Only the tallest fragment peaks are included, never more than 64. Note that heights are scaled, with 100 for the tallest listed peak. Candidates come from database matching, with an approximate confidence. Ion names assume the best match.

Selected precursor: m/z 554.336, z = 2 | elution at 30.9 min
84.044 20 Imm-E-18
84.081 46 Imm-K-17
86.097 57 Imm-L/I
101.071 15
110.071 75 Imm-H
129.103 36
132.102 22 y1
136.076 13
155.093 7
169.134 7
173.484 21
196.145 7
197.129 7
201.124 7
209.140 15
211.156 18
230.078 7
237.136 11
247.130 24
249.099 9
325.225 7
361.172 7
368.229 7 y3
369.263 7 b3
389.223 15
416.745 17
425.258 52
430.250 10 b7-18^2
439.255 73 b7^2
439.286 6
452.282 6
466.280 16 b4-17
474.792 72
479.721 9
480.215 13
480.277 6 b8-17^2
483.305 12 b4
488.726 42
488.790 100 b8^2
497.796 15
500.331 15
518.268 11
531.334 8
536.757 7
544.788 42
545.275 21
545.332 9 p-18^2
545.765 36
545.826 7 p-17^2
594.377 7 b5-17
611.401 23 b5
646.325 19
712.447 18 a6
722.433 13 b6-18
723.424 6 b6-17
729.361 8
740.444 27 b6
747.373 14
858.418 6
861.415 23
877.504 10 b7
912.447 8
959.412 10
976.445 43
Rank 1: RVINKEHVL
Estimated confidence: secure
Formula: C49H86N16O13 | Monoisotopic mass: 1106.6560 Da | Organism: Homo sapiens

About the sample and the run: The sample is from Homo sapiens. Sample conditions: run type: fraction series; strain: SK-N-MC expressing HLA-A*02:01; material: cells; health: Ewing sarcoma; treatment: interferon gamma; dose: 100 IU/mL; time: 24 h; extract: HLA class I peptides (bb7.2 immunoprecipitation); fraction: 4. Proteolytic digestion was not part of the sample preparation. The instrument was Orbitrap Fusion, and the fragmentation method was HCD.